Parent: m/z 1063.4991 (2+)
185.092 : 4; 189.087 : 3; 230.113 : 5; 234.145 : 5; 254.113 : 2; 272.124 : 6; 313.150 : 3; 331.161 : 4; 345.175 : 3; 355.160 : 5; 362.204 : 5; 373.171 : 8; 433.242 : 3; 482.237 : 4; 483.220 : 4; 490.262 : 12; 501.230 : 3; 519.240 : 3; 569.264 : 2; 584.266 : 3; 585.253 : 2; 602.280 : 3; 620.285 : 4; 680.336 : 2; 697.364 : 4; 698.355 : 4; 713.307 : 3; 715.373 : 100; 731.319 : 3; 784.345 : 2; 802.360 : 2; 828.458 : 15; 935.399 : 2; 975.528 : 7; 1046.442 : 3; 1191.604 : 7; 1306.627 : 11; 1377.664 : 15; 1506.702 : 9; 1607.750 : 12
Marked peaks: 234.15 [y2+] | 362.20 [y3+] | 433.24 [y4+] | 490.26 [y5+] | 715.37 [y7+] | 828.46 [y8+] | 975.53 [y9+] | 1191.60 [y11+] | 1306.63 [y12+] | 1377.66 [y13+] | 1506.70 [y14+] | 1607.75 [y15+] | 189.09 [b2+] | 519.24 [b5+] | 620.29 [b6+] | 935.40 [b9+] | 345.18 [y3-NH3+] | 697.36 [y7-H2O+] | 698.36 [y7-NH3+] | 680.34 [y13-H2O++] | 272.12 [b3-H2O+] | 373.17 [b4-H2O+] | 501.23 [b5-H2O+] | 602.28 [b6-H2O+] | 731.32 [b7-H2O+] | 802.36 [b8-H2O+] | 230.11 [int. TQ] | 313.15 [int. TTQ-H2O] | 331.16 [int. TTQ] | 482.24 [int. PQGAQ] | 569.26 [int. PQGAQS]
Possible sequences: {"STTTQTEADESFLPQGAQSK": 0.99}
Molecular formula: C88H140N24O37 | Theoretical neutral mass: 2124.9811 Da | Precursor error: +1.2 ppm | Backbone bonds with an ion: 13 of 19 | Protein: Protein FAM83D (Fam83d, Q9D7I8) | Protein positions: 436-455 | Observed mass: 2124.984 Da | Order taken from the database: S1-T2, T3-Q5, E10-S11, P14-Q15, S19-K20

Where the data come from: Sample species: Mus musculus. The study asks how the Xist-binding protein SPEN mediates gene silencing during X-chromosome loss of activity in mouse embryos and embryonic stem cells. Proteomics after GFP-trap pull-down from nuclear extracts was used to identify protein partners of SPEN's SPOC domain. The sample: material: nuclear extract; extract: GFP-trap immunoprecipitate. Digestion of the proteins employed trypsin. MS/MS on Q Exactive HF-X, fragmentation by HCD.